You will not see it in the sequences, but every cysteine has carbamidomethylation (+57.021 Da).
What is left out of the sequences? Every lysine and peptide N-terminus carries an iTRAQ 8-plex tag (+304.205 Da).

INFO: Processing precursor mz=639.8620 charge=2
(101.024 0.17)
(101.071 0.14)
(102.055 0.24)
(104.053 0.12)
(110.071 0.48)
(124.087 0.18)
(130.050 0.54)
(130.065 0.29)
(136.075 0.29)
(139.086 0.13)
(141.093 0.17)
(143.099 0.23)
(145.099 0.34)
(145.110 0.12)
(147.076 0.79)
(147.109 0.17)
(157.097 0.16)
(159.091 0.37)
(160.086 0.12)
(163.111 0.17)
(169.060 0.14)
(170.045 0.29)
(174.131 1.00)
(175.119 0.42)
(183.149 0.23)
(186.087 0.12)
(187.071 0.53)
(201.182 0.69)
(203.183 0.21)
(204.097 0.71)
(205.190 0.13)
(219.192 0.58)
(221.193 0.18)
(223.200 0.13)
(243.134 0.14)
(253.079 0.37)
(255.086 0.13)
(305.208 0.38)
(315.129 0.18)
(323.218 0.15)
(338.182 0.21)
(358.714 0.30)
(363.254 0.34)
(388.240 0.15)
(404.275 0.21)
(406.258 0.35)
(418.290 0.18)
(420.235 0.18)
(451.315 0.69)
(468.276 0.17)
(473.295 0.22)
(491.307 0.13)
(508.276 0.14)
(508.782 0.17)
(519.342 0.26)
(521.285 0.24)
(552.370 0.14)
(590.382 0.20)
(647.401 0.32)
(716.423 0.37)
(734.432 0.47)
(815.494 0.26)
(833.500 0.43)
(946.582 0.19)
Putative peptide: TIQSVLEGQ
Assignment confidence: 99%
Modified residues: only the fixed ones
Formula: C48[13C]7H95N14[15N]O19
Precursor error: -3.1 ppm
Bonds covered: 8 of 8
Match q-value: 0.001
Taxon: Penaeus vannamei
Precursor neutral mass: 1277.709 Da
Stretches of unproven order: none
Matched peaks:
101.07 → imm(Q)
102.06 → imm(E)
130.05 → y(1)-NH3
147.08 → y(1)
186.09 → y(2)-H2O
187.07 → y(2)-NH3
204.10 → y(2)
315.13 → y(3)-H2O
406.26 → b(1)
519.34 → b(2)
647.40 → b(3)
716.42 → b(4)-H2O
734.43 → b(4)
815.49 → b(5)-H2O
833.50 → b(5)
946.58 → b(6)

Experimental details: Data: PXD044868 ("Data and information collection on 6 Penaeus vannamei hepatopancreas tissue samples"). Material from Penaeus vannamei was analysed. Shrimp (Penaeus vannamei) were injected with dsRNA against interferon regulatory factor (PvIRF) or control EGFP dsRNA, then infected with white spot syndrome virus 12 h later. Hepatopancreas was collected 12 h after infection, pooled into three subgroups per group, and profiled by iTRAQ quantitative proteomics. Conditions of this sample: material: hepatopancreas; treatment: white spot syndrome virus infection; time: 12 h post infection. The digest was prepared with trypsin. Analysis was carried out on Q Exactive HF.